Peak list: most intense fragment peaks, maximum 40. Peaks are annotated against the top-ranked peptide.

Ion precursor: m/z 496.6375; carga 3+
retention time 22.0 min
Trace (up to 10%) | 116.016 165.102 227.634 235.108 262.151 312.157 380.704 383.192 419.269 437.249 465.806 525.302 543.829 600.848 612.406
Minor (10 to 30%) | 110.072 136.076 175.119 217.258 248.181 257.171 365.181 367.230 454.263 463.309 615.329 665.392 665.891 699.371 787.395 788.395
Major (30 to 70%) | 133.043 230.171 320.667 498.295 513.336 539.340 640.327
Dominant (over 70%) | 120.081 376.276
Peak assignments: 175.119 -> y1 | 788.395 -> y7 | 543.829 -> b6(2+) | 600.848 -> b7(2+) | 230.171 -> tag ion
Shortlist:
1) [+229.1629]-LK[+229.1629]EGAENLR	70%
2) [+229.1629]-IK[+229.1629]EGAENLR	15%
Probable co-eluting peptide: [+229.1629]-HSADFC[+57.0215]YK[+229.1629] [z=3] - 376.276 -> y1 | 454.263 -> b2 | 525.302 -> b3 | 539.340 -> y2 | 640.327 -> b4 | 699.371 -> y3 | 787.395 -> b5

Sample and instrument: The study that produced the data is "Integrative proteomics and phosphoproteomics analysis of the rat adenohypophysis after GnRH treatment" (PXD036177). Species: Rattus norvegicus. The protease here was trypsin. The instrument was Q Exactive HF, and the fragmentation method was HCD.